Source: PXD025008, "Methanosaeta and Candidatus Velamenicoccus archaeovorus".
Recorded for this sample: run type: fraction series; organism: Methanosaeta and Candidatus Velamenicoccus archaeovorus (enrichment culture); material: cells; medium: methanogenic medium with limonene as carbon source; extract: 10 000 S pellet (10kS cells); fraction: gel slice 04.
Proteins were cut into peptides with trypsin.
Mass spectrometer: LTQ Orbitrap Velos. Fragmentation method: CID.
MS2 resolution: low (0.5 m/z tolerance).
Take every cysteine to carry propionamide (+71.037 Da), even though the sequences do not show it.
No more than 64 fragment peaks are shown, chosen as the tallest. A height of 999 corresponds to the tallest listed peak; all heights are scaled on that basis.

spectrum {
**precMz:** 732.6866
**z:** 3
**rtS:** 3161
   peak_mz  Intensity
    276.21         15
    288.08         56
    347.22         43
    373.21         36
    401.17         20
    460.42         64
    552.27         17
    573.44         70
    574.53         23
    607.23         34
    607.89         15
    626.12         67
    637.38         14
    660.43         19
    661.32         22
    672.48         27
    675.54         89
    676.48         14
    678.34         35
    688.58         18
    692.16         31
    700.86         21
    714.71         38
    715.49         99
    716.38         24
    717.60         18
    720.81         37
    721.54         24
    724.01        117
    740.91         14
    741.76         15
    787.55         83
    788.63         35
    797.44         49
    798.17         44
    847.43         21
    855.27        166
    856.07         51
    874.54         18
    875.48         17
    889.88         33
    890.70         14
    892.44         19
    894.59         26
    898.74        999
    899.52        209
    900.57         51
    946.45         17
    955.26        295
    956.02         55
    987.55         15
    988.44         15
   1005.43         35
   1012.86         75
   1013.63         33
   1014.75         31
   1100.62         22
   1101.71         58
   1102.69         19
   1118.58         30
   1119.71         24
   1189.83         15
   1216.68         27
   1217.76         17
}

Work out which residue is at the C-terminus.
Lysine, K.

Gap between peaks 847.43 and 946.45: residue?
Subtraction gives 99.02, which matches the residue mass of valine (V) (99.07).

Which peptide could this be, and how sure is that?
- DGDISDIMVNNKDQVYIEK, 0.99

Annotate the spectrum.
894.59 -> y7, 626.12 -> y10 2+, 797.44 -> y13 2+, 855.27 -> y14 2+, 898.74 -> y15 2+, 955.26 -> y16 2+, 288.08 -> b3, 847.43 -> b8, 946.45 -> b9, 1118.58 -> y9-H2O, 675.54 -> y11 2+ or y17 3+, 1119.71 -> y9-H2O M+1

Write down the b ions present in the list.
b3, b8 and b9.

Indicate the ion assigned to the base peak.
The annotation at m/z 898.74 is y15 2+, which stands for the last 15 residues (SDIMVNNKDQVYIEK), charge 2+.